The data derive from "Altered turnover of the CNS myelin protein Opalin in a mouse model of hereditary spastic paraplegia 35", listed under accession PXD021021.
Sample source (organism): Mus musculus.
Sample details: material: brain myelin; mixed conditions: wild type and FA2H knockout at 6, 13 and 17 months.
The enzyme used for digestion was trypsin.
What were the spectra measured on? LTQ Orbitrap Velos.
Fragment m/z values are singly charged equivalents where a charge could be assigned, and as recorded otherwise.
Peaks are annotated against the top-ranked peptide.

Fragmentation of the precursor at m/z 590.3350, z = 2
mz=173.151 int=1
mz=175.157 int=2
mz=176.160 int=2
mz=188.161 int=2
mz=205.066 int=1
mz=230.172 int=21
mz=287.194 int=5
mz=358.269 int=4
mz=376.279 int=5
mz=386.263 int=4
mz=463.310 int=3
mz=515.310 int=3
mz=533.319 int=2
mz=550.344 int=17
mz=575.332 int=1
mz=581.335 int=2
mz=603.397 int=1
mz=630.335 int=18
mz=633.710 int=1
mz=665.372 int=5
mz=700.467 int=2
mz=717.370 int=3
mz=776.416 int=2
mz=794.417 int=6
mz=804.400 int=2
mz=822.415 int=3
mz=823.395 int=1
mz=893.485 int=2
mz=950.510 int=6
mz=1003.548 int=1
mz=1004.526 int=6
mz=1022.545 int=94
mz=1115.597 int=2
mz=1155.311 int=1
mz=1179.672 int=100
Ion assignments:
m/z 230.172: whole tag
m/z 287.194: b1
m/z 358.269: a2
m/z 376.279: y1
m/z 386.263: b2
m/z 463.310: y2
m/z 515.310: b3
m/z 533.319: y3-NH3
m/z 550.344: y3
m/z 581.335: p-H2O 2+
m/z 630.335: b4
m/z 665.372: y4
m/z 717.370: b5
m/z 794.417: y5
m/z 804.400: b6
m/z 893.485: y6
m/z 1179.672: p
Possible identities:
1. [TMT6plex]-GVEDSSK[TMT6plex]	high
Elemental formula: C44[13C]8H88N10[15N]2O18
Theoretical neutral mass: 1178.6549 Da
Share of listed intensity explained: 61%
Cleavages seen: 6 of 6
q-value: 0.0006
Protein match: Proline-rich transmembrane protein 2 (Prrt2, E9PUL5)
Precursor neutral mass: 1178.655 Da
Order not fixed by the main ion series: none